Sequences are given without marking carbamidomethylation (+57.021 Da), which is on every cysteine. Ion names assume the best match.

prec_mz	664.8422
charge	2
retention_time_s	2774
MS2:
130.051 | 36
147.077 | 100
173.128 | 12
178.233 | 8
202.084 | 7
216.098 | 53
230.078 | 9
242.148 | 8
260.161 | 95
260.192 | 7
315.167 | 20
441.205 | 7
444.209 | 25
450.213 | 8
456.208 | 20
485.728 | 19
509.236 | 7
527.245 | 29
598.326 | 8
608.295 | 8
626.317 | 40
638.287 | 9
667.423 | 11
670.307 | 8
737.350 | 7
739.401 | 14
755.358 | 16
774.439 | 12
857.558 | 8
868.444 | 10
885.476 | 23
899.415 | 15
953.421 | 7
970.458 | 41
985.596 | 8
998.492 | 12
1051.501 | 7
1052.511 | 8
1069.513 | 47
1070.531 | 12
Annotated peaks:
147.08  y1+
260.16  y2+
885.48  y8+
216.10  b2+
315.17  b3+
444.21  b4+
670.31  b6+
899.42  b8+
970.46  b9+
1069.51  b10+
130.05  y1-NH3+
868.44  y8-NH3+
953.42  b9-NH3+
1051.50  b10-H2O+
456.21  int(PETQ)
527.25  int(PETQA)
626.32  int(PETQAV)
1052.51  b10-H2O+ isotope
Proposed sequence: SQVEPETQAVIQ, probability 99%
Chemical formula: C56H93N15O22
Mass error: +5.9 ppm
Bond coverage: 8 of 11
Observed mass: 1327.670 Da
Cleavage: one end was not made by the enzyme

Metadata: Protease for the digest: trypsin. Fragmentation by HCD; spectra measured on Orbitrap Fusion Lumos.